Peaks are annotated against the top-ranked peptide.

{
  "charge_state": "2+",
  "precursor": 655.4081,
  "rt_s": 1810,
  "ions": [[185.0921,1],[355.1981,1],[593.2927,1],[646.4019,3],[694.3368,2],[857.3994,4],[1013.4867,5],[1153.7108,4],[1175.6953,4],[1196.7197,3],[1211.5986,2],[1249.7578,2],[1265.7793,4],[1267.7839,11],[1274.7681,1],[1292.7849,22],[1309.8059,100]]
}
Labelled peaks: 1153.7108 y10, 646.4019 prec-H2O^2, 1309.8059 prec
Shortlist:
* RPRETRVIAVL, toss-up

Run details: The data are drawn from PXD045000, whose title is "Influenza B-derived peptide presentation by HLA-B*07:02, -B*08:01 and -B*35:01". In terms of species, the sample is from Homo sapiens. Conditions of this sample: strain: C1R.B*07:02; material: B-lymphoblastoid cells; genotype: transfected with HLA-B*07:02; treatment: uninfected; extract: HLA class I peptides immunopurified with W6/32 antibody; fraction: pool 9. Keep in mind that nobody digested this sample with a protease before measuring it. MS instrument: Q Exactive.